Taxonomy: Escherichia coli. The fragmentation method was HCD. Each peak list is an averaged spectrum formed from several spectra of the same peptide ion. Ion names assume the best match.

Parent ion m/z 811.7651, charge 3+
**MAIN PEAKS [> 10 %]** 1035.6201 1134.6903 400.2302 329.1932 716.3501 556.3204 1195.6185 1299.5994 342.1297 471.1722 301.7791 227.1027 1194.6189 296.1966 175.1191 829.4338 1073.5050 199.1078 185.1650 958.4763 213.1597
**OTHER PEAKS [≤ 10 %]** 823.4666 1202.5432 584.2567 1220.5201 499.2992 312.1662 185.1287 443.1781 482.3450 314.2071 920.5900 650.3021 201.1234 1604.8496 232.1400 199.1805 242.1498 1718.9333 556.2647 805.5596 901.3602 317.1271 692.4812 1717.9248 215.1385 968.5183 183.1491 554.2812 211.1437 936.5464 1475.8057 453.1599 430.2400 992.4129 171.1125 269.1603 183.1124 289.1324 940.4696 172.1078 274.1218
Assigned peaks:
| m/z | ion |
|---|---|
| 175.1191 | y1 +R |
| 232.1400 | y2 +G |
| 329.1932 | y3 +P |
| 400.2302 | y4 +A |
| 499.2992 | y5 +V |
| 556.3204 | y6 +G |
| 716.3501 | y7 +C(cam) |
| 829.4338 | y8 +L |
| 958.4763 | y9 +E |
| 1073.5050 | y10 +D |
| 1202.5432 | y11 +E |
| 1299.5994 | y12 +P |
| 650.3021 | y12^2 |
| 213.1597 | b2 +VL |
| 482.3450 | b4 +LR |
| 692.4812 | b6 +PL |
| 805.5596 | b7 +L |
| 920.5900 | b8 +D |
| 1035.6201 | b9 +D |
| 1134.6903 | b10 +V |
| 1475.8057 | b13 +PED |
| 1604.8496 | b14 +E |
| 1717.9248 | b15 +L |
| 312.1662 | y3-NH3 |
| 940.4696 | y9-H2O |
| 185.1650 | a2 |
| 171.1125 | VA internal |
| 183.1491 | PL-CO internal |
| 199.1078 | PE-CO internal |
| 211.1437 | PL internal |
| 227.1027 | PE internal |
| 274.1218 | LC(cam) internal |
| 317.1271 | C(cam)GV internal |
| 342.1297 | PED internal |
| 471.1722 | PEDE internal |
| 554.2812 | PLLDD internal |
| 584.2567 | PEDEL internal |
| 1718.9333 | b15 M+1 |
ID: VLLRPLLDDVPEDELC(cam)GVAPGR
Estimated confidence: near certain, 99%
Competing matches: nothing close
Modified residues: carbamidomethylation on C16
Molecular formula: C106H177N29O34S
Calculated mass: 2432.2733 Da
Matched intensity: 79%
Backbone bonds with an ion: 18 of 21
Source protein: Uncharacterized protein YbiU (ybiU, P75791)
Position in protein: 288-309
Order not fixed by the main ion series: V1-L2, L3-R4, P5-L6